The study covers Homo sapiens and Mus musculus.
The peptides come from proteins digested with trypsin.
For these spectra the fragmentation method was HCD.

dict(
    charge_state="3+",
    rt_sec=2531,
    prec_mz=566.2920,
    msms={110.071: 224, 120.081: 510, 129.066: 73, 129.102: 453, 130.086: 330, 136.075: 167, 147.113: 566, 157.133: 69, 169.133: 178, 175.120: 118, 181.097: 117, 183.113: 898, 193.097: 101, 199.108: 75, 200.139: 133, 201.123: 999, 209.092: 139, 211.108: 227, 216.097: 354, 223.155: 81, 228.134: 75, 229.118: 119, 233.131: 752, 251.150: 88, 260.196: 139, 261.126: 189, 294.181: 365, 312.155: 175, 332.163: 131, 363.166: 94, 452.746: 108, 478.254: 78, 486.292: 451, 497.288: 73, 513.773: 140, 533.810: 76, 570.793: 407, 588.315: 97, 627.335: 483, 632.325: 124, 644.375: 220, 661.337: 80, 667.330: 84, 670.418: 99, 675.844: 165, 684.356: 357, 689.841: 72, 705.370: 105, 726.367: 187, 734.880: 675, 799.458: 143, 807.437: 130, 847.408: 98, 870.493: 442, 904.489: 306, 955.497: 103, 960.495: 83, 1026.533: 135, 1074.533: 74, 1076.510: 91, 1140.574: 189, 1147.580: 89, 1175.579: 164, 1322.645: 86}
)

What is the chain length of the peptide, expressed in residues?
The peptide has 14 residues.

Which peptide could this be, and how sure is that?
{"EVTNLNAYRENVFK": "almost certain"}

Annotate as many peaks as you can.
a2	201.123
y12++	734.880
y1	147.113
immonium F	120.081
y10++	627.335
y1-H2O	129.102
y9++	570.793
y2	294.181
y11++	684.356
internal TN	216.097
y1-NH3	130.086
b2-H2O	211.108
y9	1140.574
y12-NH3++	726.367
b3-H2O	312.155
immonium Y	136.075
y11-NH3++	675.844
y8++	513.773
y8	1026.533
internal NL-CO	200.139
b2	229.118
y7	955.497
y7++	478.254
internal NL	228.134

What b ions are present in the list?
b2.

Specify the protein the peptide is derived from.
Acidic leucine-rich nuclear phosphoprotein 32 family member A (Anp32a, O35381, Mus musculus), residues 124 to 137.

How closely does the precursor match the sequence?
Error -2.3 ppm vs. calculated m/z 566.2933.